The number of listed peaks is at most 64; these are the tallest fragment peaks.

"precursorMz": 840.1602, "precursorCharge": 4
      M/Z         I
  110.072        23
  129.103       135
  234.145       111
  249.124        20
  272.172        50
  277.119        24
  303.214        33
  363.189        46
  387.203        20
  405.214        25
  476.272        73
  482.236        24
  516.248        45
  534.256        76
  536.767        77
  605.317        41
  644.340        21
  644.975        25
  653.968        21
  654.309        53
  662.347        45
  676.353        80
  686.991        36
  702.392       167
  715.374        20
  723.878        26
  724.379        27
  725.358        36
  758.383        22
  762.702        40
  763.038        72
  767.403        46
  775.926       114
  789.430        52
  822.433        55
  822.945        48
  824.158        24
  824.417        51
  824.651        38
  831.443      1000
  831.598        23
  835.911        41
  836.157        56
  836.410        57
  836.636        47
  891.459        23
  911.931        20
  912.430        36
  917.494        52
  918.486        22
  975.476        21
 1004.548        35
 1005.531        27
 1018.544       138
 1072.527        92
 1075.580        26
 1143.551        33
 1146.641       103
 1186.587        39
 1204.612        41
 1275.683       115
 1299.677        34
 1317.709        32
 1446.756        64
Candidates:
- IGSSHGIIM(ox)DNSDKDHVHVLNPGEDEIEKR (90%)
Mods: oxidation on M9 | Elemental formula: C140H225N43O51S | Calculated mass: 3356.6055 Da | Bonds covered: 7 of 29 | Protein: Uncharacterized protein (MMP0760, Q6LZ69) | Residues: 9-38 | Observed mass: 3356.612 Da | Order not shown by the fragments: I1-H5, G6-V17, L20-N21, G23-E28, K29-R30
Peak assignments: imm H (110.072), y(2) (303.214), b(5) (482.236), y(9)++ (536.767), b(18)+++ (653.968), b(19)+++ (686.991), b(21)+++ (762.702), b(21)+++ isotope (763.038), p-CH4SO++++ (824.158), b(17)++ (911.931), b(17)++ isotope (912.430), y(8) (975.476), y(9) (1072.527), b(21)++ (1143.551)
Probably co-isolated: EFKEKTQIAELESK, 2+, precursor 840.45. Ions: y(2) (234.145), b(2) (277.119), y(3) (363.189), b(3) (405.214), y(4) (476.272), b(4) (534.256), y(5) (605.317), b(5) (662.347), y(6) (676.353), y(7) (789.430), b(7) (891.459), y(8) (917.494), b(8) (1004.548), y(9) (1018.544), b(9) (1075.580), y(10) (1146.641), y(11) (1275.683), b(11) (1317.709), b(12) (1446.756)

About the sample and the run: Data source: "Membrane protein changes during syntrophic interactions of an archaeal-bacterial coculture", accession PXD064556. The study's record names Nitratidesulfovibrio vulgaris str. Hildenborough and Methanococcus maripaludis S2. Experimental condition: treatment: monoculture; material: whole cells; medium: CCMA medium, anaerobic, 37 °C; time: stationary phase. Digest: trypsin. Spectra from Orbitrap Exploris 480, fragmentation method HCD.